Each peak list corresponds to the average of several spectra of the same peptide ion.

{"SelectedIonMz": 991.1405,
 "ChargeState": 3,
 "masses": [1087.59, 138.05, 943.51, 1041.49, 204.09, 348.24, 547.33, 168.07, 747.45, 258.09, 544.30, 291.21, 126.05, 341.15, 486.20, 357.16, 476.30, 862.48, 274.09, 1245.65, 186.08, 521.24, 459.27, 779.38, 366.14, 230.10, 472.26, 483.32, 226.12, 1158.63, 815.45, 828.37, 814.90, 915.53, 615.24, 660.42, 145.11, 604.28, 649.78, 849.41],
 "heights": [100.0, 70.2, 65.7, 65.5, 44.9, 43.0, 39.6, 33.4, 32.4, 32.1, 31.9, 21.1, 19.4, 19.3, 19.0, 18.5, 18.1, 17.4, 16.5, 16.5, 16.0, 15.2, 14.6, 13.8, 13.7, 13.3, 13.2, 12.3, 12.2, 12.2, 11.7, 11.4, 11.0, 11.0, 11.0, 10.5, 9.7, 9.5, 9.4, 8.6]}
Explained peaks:
y9	1087.59
b8-H3PO4	943.51
b8	1041.49
y2	348.24
y4	547.33
y6	747.45
int PC[Carbamidomethyl]	258.09
y9²⁺	544.30
y1	291.21
int PQD	341.15
int PC[Carbamidomethyl]VE	486.20
int PC[Carbamidomethyl]V	357.16
y3	476.30
y7	862.48
y11	1245.65
b8²⁺	521.24
y3-NH3	459.27
b13-H3PO4²⁺	779.38
int PC[Carbamidomethyl]-CO	230.10
b8-H3PO4²⁺	472.26
b3-H3PO4	483.32
int QP	226.12
y10	1158.63
b7-H3PO4	815.45
b13²⁺	828.37
b14-H3PO4²⁺	814.90
int PC[Carbamidomethyl]VEE	615.24
y5	660.42
intact tag	145.11
b10²⁺	649.78
Suggested sequence: [iTRAQ4plex]-RIS[Phospho]SSSAQPC[Carbamidomethyl]VEEASAPQDSLAQGK[iTRAQ4plex] [very low, 30%]; alternatively [iTRAQ4plex]-RISSS[Phospho]SAQPC[Carbamidomethyl]VEEASAPQDSLAQGK[iTRAQ4plex] [very low, 25%]; alternatively [iTRAQ4plex]-RISSSS[Phospho]AQPC[Carbamidomethyl]VEEASAPQDSLAQGK[iTRAQ4plex] [very low, 25%]; alternatively [iTRAQ4plex]-RISS[Phospho]SSAQPC[Carbamidomethyl]VEEASAPQDSLAQGK[iTRAQ4plex] [very low, 15%]
Same sequence; the site is what is uncertain.
Taxon: Mus musculus

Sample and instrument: The sample originates from Mus musculus. Peptides were fragmented with HCD.